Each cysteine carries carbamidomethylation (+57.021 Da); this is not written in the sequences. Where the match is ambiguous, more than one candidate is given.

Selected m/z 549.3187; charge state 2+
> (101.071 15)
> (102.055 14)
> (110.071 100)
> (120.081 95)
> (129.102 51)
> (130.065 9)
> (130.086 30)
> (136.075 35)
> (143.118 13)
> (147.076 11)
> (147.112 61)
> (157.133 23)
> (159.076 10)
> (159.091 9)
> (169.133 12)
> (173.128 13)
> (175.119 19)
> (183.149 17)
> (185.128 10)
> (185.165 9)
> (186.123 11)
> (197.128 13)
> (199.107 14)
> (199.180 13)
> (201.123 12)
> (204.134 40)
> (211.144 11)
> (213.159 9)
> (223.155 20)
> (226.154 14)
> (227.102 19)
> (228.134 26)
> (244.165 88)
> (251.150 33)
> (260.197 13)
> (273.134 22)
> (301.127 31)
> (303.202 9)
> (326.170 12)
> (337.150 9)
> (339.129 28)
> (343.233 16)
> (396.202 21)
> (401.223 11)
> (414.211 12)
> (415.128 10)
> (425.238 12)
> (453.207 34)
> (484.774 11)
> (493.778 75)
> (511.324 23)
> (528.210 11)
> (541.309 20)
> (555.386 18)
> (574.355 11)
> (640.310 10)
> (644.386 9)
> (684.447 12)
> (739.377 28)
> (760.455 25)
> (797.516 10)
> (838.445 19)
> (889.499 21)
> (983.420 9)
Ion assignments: {"H immonium": 110.071, "y1": 147.112, "y1-H2O": 129.102, "Y immonium": 136.075, "b2": 301.127, "y1-NH3": 130.086, "b6": 739.377, "a2": 273.134, "b3-H2O": 396.202, "b7": 838.445, "y2": 260.197, "b3": 414.211, "internal PIDV": 425.238, "internal PID": 326.170, "y7": 797.516}
Top hit: HYLPIDVIK (confident)
Chemical formula: C53H84N12O13 | Calculated monoisotopic mass: 1096.6281 Da | Mass error: -4.8 ppm | Cleavages seen: 5 of 8 | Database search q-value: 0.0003 | Precursor neutral mass: 1096.623 Da

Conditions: Sample source (organism): Arabidopsis thaliana. Conditions of this sample: material: anthers; time: flower stage 12-15; genotype: QQS overexpression (35S:QQS-Flag); extract: anti-FLAG immunoprecipitation. The digestion used trypsin. Instrument and fragmentation method: LTQ, HCD.